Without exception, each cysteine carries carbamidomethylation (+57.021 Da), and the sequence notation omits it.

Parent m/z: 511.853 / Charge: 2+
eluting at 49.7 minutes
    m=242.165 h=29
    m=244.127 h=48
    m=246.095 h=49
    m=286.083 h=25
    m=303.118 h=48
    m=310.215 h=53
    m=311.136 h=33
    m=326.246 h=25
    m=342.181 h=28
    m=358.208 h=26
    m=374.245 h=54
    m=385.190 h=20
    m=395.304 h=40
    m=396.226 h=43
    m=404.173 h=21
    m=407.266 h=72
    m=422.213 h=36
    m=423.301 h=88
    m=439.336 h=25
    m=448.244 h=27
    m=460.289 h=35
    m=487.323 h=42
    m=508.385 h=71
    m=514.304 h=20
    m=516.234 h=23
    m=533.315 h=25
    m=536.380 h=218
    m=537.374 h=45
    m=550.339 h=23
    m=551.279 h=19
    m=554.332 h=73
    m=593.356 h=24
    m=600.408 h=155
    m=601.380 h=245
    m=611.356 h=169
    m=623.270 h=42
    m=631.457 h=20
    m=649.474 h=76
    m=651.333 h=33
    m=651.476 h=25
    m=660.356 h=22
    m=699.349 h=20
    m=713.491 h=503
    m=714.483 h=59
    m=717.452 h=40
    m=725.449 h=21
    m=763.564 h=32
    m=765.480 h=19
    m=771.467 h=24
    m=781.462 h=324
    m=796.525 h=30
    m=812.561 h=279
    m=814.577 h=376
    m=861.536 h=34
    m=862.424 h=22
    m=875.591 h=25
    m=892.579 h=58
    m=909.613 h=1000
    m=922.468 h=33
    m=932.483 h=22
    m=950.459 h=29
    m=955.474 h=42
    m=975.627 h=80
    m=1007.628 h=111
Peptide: IPVLLLLNK
Confidence: 99%
Modifications: none
Chemical formula: C50H91N11O11
Calculated mass: 1021.6900 Da
Matched intensity: 51%
Bonds covered: 6 of 8
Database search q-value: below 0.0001
Protein's organism: Flavobacterium johnsoniae
What each peak is:
    m=242.165 h=29 <?>
    m=244.127 h=48 <y2-17>
    m=246.095 h=49 <?>
    m=286.083 h=25 <?>
    m=303.118 h=48 <?>
    m=310.215 h=53 <b3>
    m=311.136 h=33 <?>
    m=326.246 h=25 <VLL internal>
    m=342.181 h=28 <?>
    m=358.208 h=26 <?>
    m=374.245 h=54 <y3>
    m=385.190 h=20 <?>
    m=395.304 h=40 <a4>
    m=396.226 h=43 <?>
    m=404.173 h=21 <?>
    m=407.266 h=72 <?>
    m=422.213 h=36 <?>
    m=423.301 h=88 <b4>
    m=439.336 h=25 <?>
    m=448.244 h=27 <?>
    m=460.289 h=35 <?>
    m=487.323 h=42 <y4>
    m=508.385 h=71 <a5>
    m=514.304 h=20 <?>
    m=516.234 h=23 <?>
    m=533.315 h=25 <?>
    m=536.380 h=218 <b5>
    m=537.374 h=45 <?>
    m=550.339 h=23 <?>
    m=551.279 h=19 <?>
    m=554.332 h=73 <?>
    m=593.356 h=24 <?>
    m=600.408 h=155 <y5>
    m=601.380 h=245 <?>
    m=611.356 h=169 <?>
    m=623.270 h=42 <?>
    m=631.457 h=20 <b6-18>
    m=649.474 h=76 <b6>
    m=651.333 h=33 <?>
    m=651.476 h=25 <?>
    m=660.356 h=22 <?>
    m=699.349 h=20 <?>
    m=713.491 h=503 <y6>
    m=714.483 h=59 <?>
    m=717.452 h=40 <?>
    m=725.449 h=21 <?>
    m=763.564 h=32 <?>
    m=765.480 h=19 <?>
    m=771.467 h=24 <?>
    m=781.462 h=324 <?>
    m=796.525 h=30 <?>
    m=812.561 h=279 <y7>
    m=814.577 h=376 <?>
    m=861.536 h=34 <?>
    m=862.424 h=22 <?>
    m=875.591 h=25 <?>
    m=892.579 h=58 <y8-17>
    m=909.613 h=1000 <y8>
    m=922.468 h=33 <?>
    m=932.483 h=22 <?>
    m=950.459 h=29 <?>
    m=955.474 h=42 <?>
    m=975.627 h=80 <?>
    m=1007.628 h=111 <?>

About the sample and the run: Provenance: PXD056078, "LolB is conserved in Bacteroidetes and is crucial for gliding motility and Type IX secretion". The sample was taken from Flavobacterium johnsoniae. Protease: trypsin. Acquisition was done on timsTOF Pro.